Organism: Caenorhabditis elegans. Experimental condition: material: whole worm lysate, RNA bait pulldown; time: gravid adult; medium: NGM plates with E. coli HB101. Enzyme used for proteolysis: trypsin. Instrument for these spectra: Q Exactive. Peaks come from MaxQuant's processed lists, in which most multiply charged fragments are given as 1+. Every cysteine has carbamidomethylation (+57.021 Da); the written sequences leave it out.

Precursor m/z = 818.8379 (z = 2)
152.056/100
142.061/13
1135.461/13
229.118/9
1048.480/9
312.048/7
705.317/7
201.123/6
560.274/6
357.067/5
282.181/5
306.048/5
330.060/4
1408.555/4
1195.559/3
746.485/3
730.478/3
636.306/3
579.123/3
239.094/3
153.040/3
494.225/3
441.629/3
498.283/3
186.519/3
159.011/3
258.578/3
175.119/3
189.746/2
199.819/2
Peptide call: IDGSEYYDEASMEK
Certainty: uncertain
Labelled peaks: y_9 1135.461, b_2 229.118, a_2 201.123, y_12 1408.555, y_4 494.225